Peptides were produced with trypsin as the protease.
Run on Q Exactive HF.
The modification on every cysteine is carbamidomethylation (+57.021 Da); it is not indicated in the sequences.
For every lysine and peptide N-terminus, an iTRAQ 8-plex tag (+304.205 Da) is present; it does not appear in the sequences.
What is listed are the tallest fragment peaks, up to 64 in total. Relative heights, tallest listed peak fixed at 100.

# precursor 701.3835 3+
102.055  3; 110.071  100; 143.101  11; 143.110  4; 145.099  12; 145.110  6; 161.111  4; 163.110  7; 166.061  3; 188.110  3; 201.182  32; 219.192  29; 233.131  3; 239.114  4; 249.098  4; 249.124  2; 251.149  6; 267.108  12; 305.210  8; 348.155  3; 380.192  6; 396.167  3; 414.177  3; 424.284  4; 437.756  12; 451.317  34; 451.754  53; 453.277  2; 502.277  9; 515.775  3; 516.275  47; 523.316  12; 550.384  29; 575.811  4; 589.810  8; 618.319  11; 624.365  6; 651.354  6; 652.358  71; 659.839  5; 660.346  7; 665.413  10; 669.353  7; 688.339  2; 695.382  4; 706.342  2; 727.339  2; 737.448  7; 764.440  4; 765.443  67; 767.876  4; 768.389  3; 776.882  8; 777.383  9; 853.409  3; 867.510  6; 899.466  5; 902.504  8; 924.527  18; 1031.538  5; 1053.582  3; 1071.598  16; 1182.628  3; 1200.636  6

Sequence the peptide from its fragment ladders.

The precursor at m/z 701.3835, charge 3+, has a neutral mass of 2101.129 Da.

y-ion series, C-terminus onward, starting at 19.018 (water plus a proton):
y1 451.317: +432.299 = K(+304.21)
y2 550.384: +99.067 = V
y3 665.413: +115.029 = D
y5 867.510: +202.097 = a mass that would fit A + M, or T + T
y6 924.527: +57.017 = G
y7 1071.598: +147.071 = F
y8 1200.636: +129.038 = E
The gap from the last y ion to the whole peptide (MH+) is 901.50, which corresponds to unidentified residues

b fragments, read from the N-terminus, starting with one proton (1.007):
b2 523.316: +522.309 = a mass that would fit A + F, after taking off the terminal +304.21
b3 652.358: +129.042 = E
b4 765.443: +113.085 = L/I
b5 902.504: +137.061 = H
b6 1031.538: +129.034 = E

Combined: [522.309]ELHEFG[202.097]DVK. These steps give only the mass of each gap. Each L may be isoleucine.

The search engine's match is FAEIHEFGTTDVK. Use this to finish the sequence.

522.309 = (+304.21)-FA (calculated 522.311)
202.097 = TT (calculated 202.095)
Calculated mass 2101.131 Da; observed 2101.129 Da.

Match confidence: 99%
Annotated peaks: 451.317 [y1], 550.384 [y2], 665.413 [y3], 867.510 [y5], 924.527 [y6], 1071.598 [y7], 1200.636 [y8], 669.353 [y9++], 523.316 [b2], 652.358 [b3], 765.443 [b4], 902.504 [b5], 451.754 [b5++], 1031.538 [b6], 516.275 [b6++], 589.810 [b7++], 618.319 [b8++], 776.882 [b11++], 1053.582 [y7-H2O], 1182.628 [y8-H2O], 660.346 [y9-H2O++], 659.839 [b9-H2O++], 767.876 [b11-H2O++], 424.284 [a1], 624.365 [a3], 737.448 [a4], 695.382 [p-H2O+++], 239.114 [int HE-CO], 249.098 [int HE-H2O], 251.149 [int IH], 267.108 [int HE], 380.192 [int EIH], 396.167 [int HEF-H2O], 414.177 [int HEF], 102.055 [imm E], 110.071 [imm H], 305.210 [cleaved tag], 777.383 [b11++ M+1]